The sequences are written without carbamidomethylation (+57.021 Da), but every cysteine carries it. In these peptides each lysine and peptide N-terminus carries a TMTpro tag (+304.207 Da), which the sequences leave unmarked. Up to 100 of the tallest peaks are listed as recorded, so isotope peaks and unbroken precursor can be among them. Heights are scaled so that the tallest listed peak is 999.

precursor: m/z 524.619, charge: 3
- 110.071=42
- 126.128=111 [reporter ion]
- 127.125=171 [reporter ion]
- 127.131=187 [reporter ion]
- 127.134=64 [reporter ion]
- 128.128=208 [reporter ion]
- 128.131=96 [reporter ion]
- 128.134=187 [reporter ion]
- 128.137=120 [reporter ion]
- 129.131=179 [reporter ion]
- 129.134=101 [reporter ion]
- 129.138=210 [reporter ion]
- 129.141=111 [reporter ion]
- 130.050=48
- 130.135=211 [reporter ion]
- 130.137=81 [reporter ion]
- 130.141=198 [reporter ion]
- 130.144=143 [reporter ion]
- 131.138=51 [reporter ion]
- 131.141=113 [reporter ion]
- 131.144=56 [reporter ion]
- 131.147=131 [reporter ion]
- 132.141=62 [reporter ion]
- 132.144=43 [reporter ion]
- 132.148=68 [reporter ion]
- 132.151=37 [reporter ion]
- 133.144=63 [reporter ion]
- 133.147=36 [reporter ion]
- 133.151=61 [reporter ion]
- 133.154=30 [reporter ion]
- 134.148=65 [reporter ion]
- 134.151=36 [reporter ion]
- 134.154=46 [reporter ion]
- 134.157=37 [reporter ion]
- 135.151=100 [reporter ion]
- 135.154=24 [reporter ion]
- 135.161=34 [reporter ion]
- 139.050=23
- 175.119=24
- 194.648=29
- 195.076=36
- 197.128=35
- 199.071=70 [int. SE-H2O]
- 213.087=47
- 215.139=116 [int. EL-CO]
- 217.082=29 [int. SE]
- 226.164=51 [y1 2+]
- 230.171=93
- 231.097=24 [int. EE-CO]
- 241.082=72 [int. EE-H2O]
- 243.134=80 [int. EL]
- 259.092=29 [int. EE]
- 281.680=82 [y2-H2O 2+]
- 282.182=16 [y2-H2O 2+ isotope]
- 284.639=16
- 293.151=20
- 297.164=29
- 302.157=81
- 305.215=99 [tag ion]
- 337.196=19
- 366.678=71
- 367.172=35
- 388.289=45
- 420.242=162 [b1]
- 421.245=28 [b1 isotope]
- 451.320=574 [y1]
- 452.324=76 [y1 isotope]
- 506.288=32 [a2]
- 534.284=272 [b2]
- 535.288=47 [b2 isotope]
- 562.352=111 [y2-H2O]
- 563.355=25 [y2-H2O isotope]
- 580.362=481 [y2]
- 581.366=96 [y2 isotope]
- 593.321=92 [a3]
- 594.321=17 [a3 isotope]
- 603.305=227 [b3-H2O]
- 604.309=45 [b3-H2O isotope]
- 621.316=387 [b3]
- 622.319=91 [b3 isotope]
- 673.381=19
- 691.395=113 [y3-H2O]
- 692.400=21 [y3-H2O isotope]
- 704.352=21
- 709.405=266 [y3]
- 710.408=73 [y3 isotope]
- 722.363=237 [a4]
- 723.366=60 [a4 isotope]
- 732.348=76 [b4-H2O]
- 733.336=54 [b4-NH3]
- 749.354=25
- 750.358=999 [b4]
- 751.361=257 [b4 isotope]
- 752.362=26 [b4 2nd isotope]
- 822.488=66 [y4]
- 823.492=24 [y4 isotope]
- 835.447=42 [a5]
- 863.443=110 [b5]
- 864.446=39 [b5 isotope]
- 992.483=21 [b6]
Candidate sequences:
- DNSELEEK | 99%
Modifications: only the fixed ones
Chemical formula: C54[13C]14H112N12[15N]4O25
Theoretical neutral mass: 1570.8336 Da
Cleavages seen: 7 of 7
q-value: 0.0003
Organism: Homo sapiens
Observed mass: 1570.835 Da

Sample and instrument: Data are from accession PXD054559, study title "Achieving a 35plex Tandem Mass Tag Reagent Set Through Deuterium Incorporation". The analysed material came from Homo sapiens. The sample: material: cells. The peptides result from digestion with trypsin. Frag. method: HCD.